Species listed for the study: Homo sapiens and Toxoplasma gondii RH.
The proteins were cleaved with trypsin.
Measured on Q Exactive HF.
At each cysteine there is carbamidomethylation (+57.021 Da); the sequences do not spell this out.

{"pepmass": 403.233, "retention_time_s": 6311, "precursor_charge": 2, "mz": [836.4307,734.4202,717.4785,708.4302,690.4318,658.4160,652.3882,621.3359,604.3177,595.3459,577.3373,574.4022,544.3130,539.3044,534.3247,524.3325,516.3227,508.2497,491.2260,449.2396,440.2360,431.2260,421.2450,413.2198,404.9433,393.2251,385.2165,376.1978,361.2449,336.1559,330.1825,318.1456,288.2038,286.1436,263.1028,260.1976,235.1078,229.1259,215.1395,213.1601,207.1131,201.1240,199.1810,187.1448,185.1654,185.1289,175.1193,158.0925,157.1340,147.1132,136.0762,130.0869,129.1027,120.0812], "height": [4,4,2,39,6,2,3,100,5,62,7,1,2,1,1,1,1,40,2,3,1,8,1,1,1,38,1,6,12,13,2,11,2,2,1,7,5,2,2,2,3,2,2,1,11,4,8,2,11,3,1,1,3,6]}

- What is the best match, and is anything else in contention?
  {"ALLDFAR": "99%"}

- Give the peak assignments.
  175.1193 → y1 +R
393.2251 → y3 +FA
508.2497 → y4 +D
621.3359 → y5 +L
734.4202 → y6 +L
185.1289 → b2 +AL
158.0925 → y1-NH3
376.1978 → y3-NH3
491.2260 → y4-NH3
157.1340 → a2
235.1078 → int DF-CO
263.1028 → int DF
120.0812 → F immonium

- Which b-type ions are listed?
  b2.

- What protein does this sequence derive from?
  Protein kinase (BN1205_058800, V4Z6L1, Toxoplasma gondii), residues 834 to 840.